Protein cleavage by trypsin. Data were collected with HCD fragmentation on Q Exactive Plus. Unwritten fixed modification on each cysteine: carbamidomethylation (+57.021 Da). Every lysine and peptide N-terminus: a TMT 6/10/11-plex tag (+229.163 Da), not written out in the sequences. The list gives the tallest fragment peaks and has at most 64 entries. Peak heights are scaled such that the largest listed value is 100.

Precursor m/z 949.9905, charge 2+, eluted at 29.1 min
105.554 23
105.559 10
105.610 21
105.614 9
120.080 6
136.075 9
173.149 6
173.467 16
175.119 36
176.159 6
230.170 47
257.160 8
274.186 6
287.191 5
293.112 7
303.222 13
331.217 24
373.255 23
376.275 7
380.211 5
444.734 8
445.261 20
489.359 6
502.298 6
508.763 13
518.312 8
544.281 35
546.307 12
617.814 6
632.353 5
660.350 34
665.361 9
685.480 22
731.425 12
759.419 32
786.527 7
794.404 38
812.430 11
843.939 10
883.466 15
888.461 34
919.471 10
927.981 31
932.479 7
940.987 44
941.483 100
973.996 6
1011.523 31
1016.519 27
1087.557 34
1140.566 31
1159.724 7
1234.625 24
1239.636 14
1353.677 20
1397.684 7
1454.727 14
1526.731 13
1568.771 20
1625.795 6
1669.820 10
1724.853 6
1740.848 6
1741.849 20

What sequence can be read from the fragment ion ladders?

For the precursor at m/z 949.9905 in charge state 2+, the neutral mass is 1897.966 Da.

y series, C-terminal end first, starting from the mass of water plus a proton (19.018):
y1 175.119: +156.101 = R
y2 274.186: +99.067 = V
y3 373.255: +99.069 = V
y4 502.298: +129.043 = E
y5 665.361: +163.063 = Y
y6 812.430: +147.069 = F
y7 883.466: +71.036 = A
y8 1011.523: +128.057 = Q
y9 1140.566: +129.043 = E
y10 1239.636: +99.070 = V
y11 1353.677: +114.041 = N
y12 1454.727: +101.050 = T
y13 1568.771: +114.044 = N
Spacing between the final y ion and MH+: 330.20 = T with the terminal +229.16

Take a proton (1.007) as the start and read the b series from the N-terminus:
b1 331.217: +330.210 = T with the terminal +229.16
b2 445.261: +114.044 = N
b3 546.307: +101.046 = T
b4 660.350: +114.043 = N
b5 759.419: +99.069 = V
b6 888.461: +129.042 = E
b7 1016.519: +128.058 = Q
b8 1087.557: +71.038 = A
b9 1234.625: +147.068 = F
b10 1397.684: +163.059 = Y
b11 1526.731: +129.047 = E
b12 1625.795: +99.064 = V
b13 1724.853: +99.058 = V
Final b -> MH+ less water: 156.11 = R

TNTNVEQAFYEVVR is the matched peptide, and its calculated mass is 1897.974 Da.

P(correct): 0.99
Annotated peaks:
immonium F: 120.08
immonium Y: 136.08
y1: 175.12
tag ion: 230.17
y2-NH3: 257.16
y2: 274.19
int(YE): 293.11
a1: 303.22
b1: 331.22
y3: 373.26
b2: 445.26
y4: 502.30
a3: 518.31
b3: 546.31
a4: 632.35
b4: 660.35
y5: 665.36
a5: 731.43
b5: 759.42
y6: 812.43
y7: 883.47
b6: 888.46
parent-H2O++: 940.99
parent-NH3++: 941.48
y8: 1011.52
b7: 1016.52
b8: 1087.56
y9: 1140.57
b9: 1234.63
y10: 1239.64
y11: 1353.68
b10: 1397.68
y12: 1454.73
b11: 1526.73
y13: 1568.77
b12: 1625.80
b13: 1724.85